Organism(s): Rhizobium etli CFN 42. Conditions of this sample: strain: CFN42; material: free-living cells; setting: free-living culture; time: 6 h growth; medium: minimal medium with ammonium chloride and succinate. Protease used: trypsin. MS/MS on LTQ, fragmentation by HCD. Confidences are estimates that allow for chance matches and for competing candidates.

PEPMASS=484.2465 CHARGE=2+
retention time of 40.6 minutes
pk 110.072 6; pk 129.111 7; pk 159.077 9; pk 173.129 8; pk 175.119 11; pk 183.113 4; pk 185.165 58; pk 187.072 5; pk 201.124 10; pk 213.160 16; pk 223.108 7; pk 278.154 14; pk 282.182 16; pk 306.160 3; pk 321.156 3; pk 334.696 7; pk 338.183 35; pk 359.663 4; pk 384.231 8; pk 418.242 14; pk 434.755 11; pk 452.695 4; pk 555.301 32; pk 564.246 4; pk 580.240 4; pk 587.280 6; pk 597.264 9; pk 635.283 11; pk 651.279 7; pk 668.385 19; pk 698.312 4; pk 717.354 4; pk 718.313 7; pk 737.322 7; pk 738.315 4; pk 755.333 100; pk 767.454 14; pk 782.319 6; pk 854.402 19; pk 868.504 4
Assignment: IVGTSGDYR (99%)
Modified residues: none
Calculated monoisotopic mass: 966.4771 Da
Mass error: +1.4 ppm
Cleavages seen: 6 of 8
Source protein: Adenine deaminase 1 (ade1, Q2K5M6)
Position in protein: 47-55
Organism: Rhizobium etli
Labelled peaks:
159.077: int(GT)
175.119: y(1)
185.165: a(2)
213.160: b(2)
321.156: y(2)-NH3
338.183: y(2)
580.240: y(5)-NH3
597.264: y(5)
698.312: y(6)
737.322: y(7)-H2O
755.333: y(7)
854.402: y(8)